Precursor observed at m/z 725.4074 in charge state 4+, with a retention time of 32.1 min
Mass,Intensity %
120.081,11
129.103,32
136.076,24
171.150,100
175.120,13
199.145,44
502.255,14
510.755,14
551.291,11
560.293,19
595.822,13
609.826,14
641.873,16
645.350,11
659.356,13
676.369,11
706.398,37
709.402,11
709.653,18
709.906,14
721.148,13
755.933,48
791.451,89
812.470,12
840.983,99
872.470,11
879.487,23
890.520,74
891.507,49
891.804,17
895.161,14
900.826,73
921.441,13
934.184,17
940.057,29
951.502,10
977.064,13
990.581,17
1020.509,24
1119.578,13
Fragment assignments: 175.12 y1, 641.87 y10++, 706.40 y11++, 755.93 y12++, 791.45 y13++, 840.98 y14++, 890.52 y15++, 940.06 y16++, 990.58 y17++, 900.83 y23+++, 199.15 b2, 1020.51 b9, 510.76 b9++, 1119.58 b10, 560.29 b10++, 609.83 b11++, 659.36 b12++, 551.29 b10-H2O++, 171.15 a2, 709.40 precursor-CH4SO++++, 721.15 precursor-NH3++++, 136.08 imm Y, 709.65 precursor-CH4SO++++ iso1, 709.91 precursor-CH4SO++++ iso2
Putative peptide: VVSDKM(ox)DKTVVVAVETLVRHPLYQR
Conf.: fairly high, 90%
Chemical formula: C128H216N36O38S | Explained intensity: 75% | Bond coverage: 10 of 24 | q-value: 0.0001 | Measured neutral mass: 2897.600 Da | Order not fixed by the main ion series: S3-K8, T16-Q24

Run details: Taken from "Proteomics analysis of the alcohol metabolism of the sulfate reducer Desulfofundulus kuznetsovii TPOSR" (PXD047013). The sample was prepared from Desulfofundulus sp. TPOSR. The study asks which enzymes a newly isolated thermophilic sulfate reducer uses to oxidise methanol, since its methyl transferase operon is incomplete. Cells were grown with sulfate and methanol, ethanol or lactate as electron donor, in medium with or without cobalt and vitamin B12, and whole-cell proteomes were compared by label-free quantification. Sample conditions: strain: TPOSR (DSM 110707); genome: GCF_011393055.1; material: cells; treatment: lactate (20 mM) as electron donor; time: mid-exponential phase. Digestion of the proteins employed trypsin. MS instrument: Orbitrap Exploris 480 | fragmentation: HCD.